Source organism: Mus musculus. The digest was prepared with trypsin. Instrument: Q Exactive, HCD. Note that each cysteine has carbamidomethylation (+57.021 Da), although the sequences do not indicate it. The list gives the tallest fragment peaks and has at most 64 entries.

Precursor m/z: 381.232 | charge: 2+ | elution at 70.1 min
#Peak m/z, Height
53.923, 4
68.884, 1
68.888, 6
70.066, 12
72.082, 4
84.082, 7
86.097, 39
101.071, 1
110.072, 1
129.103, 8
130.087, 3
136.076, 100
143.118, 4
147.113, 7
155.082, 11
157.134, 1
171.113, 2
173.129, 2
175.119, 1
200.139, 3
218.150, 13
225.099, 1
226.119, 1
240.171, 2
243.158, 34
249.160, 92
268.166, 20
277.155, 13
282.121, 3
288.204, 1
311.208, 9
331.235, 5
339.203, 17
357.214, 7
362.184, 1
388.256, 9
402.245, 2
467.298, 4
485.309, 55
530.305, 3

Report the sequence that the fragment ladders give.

Converting the precursor at m/z 381.232 (2+) to neutral mass gives 760.449 Da.

The y series goes from the C-terminus, and its starting value is water plus a proton (19.018):
y1 147.113: +128.095 = K
y2 218.150: +71.037 = A
y3 331.235: +113.085 = L/I
y4 388.256: +57.021 = G
y5 485.309: +97.053 = P
Between the last y ion and the whole peptide (MH+): 276.15 = possibly L/I + Y

Together the steps give <276.15>PGLAK, with each open stretch written as its mass. Any L could be I.

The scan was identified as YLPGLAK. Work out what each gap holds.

276.15: YL, 276.147 by calculation
The peptide's calculated mass is 760.448 Da.

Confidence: near certain, 99%
Labelled peaks: Imm-P at 70.07; Imm-K-NH3 at 84.08; Imm-L/I at 86.10; y1-H2O at 129.10; y1-NH3 at 130.09; Imm-Y at 136.08; int. GL-CO at 143.12; y1 at 147.11; int. PG at 155.08; int. GL at 171.11; y2-H2O at 200.14; y2 at 218.15; y5++ at 243.16; a2 at 249.16; int. LPG at 268.17; b2 at 277.16; y3 at 331.24; int. PGLA at 339.20; y4 at 388.26; y5 at 485.31